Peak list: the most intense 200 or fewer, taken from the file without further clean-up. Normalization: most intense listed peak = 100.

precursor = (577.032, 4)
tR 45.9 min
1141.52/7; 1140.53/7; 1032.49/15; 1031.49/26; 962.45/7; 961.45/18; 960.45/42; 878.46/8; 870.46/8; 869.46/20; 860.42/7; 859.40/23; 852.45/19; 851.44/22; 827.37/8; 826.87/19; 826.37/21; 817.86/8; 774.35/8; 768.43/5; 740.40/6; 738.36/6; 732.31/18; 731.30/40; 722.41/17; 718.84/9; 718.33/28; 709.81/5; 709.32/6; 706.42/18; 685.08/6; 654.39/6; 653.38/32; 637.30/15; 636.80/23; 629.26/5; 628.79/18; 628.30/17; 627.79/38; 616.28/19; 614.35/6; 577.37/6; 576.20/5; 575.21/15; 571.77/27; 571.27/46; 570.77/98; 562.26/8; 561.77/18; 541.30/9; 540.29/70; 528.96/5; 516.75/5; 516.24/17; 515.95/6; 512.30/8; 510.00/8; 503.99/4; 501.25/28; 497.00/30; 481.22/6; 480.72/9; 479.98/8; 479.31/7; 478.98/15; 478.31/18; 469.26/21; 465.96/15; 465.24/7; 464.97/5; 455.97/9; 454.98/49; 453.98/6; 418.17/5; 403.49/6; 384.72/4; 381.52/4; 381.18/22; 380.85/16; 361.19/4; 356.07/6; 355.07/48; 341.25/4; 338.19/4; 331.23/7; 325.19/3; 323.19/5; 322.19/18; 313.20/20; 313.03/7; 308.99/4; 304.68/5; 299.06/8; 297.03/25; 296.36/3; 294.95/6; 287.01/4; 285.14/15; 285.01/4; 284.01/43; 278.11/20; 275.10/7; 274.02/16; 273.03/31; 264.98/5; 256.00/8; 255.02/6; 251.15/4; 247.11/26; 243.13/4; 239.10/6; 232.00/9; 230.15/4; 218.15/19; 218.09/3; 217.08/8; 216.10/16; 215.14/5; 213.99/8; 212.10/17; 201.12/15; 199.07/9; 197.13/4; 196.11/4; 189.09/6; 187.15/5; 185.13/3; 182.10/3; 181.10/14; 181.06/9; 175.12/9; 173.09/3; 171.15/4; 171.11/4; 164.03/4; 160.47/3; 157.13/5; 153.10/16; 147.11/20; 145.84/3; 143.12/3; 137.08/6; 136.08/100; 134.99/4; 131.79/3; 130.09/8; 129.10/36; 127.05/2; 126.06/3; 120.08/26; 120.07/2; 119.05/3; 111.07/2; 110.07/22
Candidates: {"ALHFAISEYNKATKDDYYR": 0.90}
Calculated mass: 2304.1175 Da
Matched intensity: 34%
Protein's organism: Homo sapiens
Observed mass: 2304.099 Da
Order not fixed by the main ion series: A1-L2, Y9-K11
Annotation:
175.12,y(1)
338.19,y(2)
501.25,y(3)
616.28,y(4)
731.30,y(5)
859.40,y(6)
960.45,y(7)
480.72,y(7)^2
1031.49,y(8)
516.24,y(8)^2
185.13,b(2)
322.19,b(3)
469.26,b(4)
540.29,b(5)
653.38,b(6)
740.40,b(7)
869.46,b(8)
774.35,y(12)-H2O^2
722.41,b(7)-H2O
851.44,b(8)-H2O
157.13,a(2)
512.30,a(5)
110.07,Imm-H
120.08,Imm-F
136.08,Imm-Y
111.07,Imm-H iso1
137.08,Imm-Y iso1
323.19,b(3) iso1
481.22,y(7)^2 iso1
516.75,y(8)^2 iso1
541.30,b(5) iso1
732.31,y(5) iso1
852.45,b(8)-H2O iso1
870.46,b(8) iso1
961.45,y(7) iso1
962.45,y(7) iso2
1032.49,y(8) iso1

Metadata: organism=Homo sapiens. The digest was prepared with trypsin. MS2 fragmentation method: HCD.